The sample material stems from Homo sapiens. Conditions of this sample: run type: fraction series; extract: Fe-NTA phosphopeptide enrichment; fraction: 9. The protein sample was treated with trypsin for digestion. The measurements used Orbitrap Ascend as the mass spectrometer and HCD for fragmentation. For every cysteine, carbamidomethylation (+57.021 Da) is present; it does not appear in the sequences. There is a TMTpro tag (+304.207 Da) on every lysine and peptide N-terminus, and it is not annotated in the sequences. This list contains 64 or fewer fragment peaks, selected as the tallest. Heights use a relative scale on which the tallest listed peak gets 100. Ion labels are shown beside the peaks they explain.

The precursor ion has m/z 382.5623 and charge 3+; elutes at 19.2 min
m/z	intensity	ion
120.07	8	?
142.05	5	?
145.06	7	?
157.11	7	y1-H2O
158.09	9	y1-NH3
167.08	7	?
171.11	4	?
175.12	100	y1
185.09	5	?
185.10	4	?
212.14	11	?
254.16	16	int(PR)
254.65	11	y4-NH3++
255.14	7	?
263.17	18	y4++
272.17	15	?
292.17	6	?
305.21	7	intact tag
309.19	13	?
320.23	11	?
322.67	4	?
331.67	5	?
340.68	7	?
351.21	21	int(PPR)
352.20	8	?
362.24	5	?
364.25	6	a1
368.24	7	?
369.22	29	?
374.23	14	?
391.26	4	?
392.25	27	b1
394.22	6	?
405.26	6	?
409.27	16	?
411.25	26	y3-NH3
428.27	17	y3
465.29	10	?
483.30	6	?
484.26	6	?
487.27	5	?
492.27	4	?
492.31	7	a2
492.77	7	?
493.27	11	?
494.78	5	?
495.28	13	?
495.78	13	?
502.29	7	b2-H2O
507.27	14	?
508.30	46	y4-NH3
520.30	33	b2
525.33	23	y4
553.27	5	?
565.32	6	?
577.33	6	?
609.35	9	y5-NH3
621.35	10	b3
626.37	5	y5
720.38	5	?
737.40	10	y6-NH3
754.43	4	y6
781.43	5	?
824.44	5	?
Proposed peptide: SQTPPRR
Assignment confidence: secure, 99%
Formula: C42[13C]7H85N15[15N]2O14; Calculated mass: 1144.6637 Da; Matched intensity: 55%; Cleavages seen: 5 of 6; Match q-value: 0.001; Protein: Serine/arginine repetitive matrix protein 2 (SRRM2, Q9UQ35); Position in protein: 790-796; Observed mass: 1144.665 Da; Residues whose order the peaks leave open: P5-R6